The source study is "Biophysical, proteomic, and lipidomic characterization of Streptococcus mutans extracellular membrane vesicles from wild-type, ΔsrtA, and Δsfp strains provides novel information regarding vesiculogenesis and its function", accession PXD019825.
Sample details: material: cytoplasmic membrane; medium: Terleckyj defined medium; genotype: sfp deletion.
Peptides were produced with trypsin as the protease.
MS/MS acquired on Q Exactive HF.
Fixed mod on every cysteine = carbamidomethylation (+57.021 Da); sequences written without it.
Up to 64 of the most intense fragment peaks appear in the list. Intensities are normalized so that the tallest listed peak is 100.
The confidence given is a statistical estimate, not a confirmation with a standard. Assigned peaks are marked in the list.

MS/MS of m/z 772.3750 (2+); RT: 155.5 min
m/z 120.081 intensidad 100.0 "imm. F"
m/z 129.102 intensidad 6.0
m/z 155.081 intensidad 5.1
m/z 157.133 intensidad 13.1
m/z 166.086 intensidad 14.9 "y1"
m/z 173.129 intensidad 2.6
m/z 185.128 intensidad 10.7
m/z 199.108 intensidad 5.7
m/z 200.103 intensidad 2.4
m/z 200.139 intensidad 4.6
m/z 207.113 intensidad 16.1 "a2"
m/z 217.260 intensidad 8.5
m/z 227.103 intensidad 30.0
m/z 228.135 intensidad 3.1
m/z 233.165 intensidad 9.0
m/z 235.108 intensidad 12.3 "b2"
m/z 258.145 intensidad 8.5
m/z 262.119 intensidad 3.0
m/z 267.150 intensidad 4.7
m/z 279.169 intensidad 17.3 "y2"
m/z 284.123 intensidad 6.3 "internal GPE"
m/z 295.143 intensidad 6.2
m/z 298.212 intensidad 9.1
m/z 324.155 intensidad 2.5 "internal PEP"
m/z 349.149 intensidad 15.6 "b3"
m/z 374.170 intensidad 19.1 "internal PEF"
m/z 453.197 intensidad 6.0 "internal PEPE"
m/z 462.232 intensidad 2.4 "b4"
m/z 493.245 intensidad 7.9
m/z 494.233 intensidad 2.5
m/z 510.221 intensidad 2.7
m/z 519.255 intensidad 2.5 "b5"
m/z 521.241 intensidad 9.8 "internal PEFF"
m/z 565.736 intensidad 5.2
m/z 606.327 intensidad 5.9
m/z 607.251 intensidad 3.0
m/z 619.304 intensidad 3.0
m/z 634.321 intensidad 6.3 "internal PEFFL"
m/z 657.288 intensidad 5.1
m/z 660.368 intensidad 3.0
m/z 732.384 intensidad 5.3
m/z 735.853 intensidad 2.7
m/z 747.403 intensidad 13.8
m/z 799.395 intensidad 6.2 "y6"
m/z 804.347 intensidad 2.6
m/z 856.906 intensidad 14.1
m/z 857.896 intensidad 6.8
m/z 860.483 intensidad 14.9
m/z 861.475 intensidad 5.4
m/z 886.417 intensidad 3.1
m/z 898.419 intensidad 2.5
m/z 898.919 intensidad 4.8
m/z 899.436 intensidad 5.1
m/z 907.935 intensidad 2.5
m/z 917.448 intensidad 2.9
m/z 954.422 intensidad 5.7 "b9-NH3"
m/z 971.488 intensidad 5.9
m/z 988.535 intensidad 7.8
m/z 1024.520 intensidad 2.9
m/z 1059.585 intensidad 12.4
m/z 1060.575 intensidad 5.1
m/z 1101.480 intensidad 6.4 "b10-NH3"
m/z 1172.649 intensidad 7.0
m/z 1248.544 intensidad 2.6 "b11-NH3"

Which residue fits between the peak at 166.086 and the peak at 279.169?
Subtraction gives 113.083, which matches the residue mass of leucine or isoleucine (L/I) (113.084).

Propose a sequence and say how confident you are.
  SFNLGPEPEFFLF (confidence 99%)

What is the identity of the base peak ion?
Identity of m/z 120.081: imm. F - the immonium ion of phenylalanine.

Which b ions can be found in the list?
b2, b3, b4 and b5.

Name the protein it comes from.
Glutamine synthetase (glnA, A0AAX1K149), residues 127 to 139.

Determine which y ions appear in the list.
y1, y2 and y6.